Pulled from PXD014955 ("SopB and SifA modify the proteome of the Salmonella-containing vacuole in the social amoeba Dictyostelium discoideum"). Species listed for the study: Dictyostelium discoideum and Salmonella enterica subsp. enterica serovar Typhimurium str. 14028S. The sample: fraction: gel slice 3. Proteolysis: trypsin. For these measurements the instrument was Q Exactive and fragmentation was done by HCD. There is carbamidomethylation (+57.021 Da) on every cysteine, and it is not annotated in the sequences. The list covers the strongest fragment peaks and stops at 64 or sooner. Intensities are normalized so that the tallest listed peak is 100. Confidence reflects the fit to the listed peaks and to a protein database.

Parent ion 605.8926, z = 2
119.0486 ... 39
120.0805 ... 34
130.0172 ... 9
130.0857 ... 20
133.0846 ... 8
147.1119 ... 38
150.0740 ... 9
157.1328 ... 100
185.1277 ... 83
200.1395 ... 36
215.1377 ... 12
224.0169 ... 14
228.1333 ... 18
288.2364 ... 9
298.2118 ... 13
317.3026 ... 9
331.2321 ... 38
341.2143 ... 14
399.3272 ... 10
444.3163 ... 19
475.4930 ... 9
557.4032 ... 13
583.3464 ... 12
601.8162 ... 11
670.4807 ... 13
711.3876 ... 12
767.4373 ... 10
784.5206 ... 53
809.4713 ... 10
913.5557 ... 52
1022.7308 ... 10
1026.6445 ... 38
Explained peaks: 147.1119 y1, 331.2321 y3, 444.3163 y4, 557.4032 y5, 670.4807 y6, 784.5206 y7, 913.5557 y8, 1026.6445 y9, 185.1277 b2, 298.2118 b3, 130.0857 y1-NH3, 157.1328 a2, 200.1395 int(NL-CO), 228.1333 int(NL), 341.2143 int(NLL)
Putative IDs:
1) ALIENLLLALK 99%
Precursor mass error: +0.8 ppm
Source protein: Poly [ADP-ribose] polymerase (DDB_G0289141, Q54HY5)
Species: Dictyostelium discoideum
Stretches of unproven order: A1-L2, A9-L10